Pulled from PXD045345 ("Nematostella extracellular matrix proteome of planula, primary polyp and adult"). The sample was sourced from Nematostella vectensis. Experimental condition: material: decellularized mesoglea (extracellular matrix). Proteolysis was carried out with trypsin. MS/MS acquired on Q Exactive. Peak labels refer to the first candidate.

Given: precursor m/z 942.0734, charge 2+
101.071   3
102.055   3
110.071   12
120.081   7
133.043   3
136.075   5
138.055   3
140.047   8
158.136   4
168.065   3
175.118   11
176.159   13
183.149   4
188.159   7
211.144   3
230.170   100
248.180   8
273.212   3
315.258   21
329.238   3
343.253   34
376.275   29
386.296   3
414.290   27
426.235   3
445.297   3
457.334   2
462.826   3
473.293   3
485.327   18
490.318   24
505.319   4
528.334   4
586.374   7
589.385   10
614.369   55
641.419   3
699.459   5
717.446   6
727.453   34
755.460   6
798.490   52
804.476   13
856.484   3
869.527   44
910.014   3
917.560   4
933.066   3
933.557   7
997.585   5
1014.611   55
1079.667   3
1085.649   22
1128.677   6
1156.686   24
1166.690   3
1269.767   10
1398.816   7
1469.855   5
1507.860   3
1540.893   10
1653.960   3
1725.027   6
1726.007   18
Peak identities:
| m/z | ion |
|---|---|
| 376.28 | y1 +K[TMT6plex] |
| 490.32 | y2 +N |
| 589.39 | y3 +V |
| 717.45 | y4 +Q |
| 804.48 | y5 +S |
| 917.56 | y6 +L |
| 1014.61 | y7 +P |
| 1085.65 | y8 +A |
| 1156.69 | y9 +A |
| 1269.77 | y10 +I |
| 1398.82 | y11 +E |
| 1469.86 | y12 +A |
| 1540.89 | y13 +A |
| 343.25 | b1 +[TMT6plex]-I |
| 414.29 | b2 +A |
| 485.33 | b3 +A |
| 614.37 | b4 +E |
| 727.45 | b5 +I |
| 798.49 | b6 +A |
| 869.53 | b7 +A |
| 1079.67 | b9 +PL |
| 1166.69 | b10 +S |
| 1507.86 | b13 +QVN |
| 473.29 | y2-17 |
| 997.59 | y7-17 |
| 315.26 | a1 |
| 386.30 | a2 |
| 457.33 | a3 |
| 586.37 | a4 |
| 699.46 | a5 |
| 933.07 | parent-18^2 |
| 933.56 | parent-17^2 |
| 183.15 | internal PL-28 |
| 211.14 | internal PL |
| 426.24 | internal PLSQ |
| 101.07 | Imm-Q |
| 102.06 | Imm-E |
| 230.17 | whole tag |
Potential peptides: {"[TMT6plex]-IAAEIAAPLSQVNK[TMT6plex]": "99%"}
PTMs: a TMT 6/10/11-plex tag on the N-terminus and a TMT 6/10/11-plex tag on K14
Monoisotopic mass: 1882.1293 Da
Error: +1.5 ppm
Explained intensity: 82%
Protein: Band 7 domain-containing protein (NEMVEDRAFT_v1g160746, A7RMZ4)
Measured neutral mass: 1882.132 Da
Order not shown by the fragments: none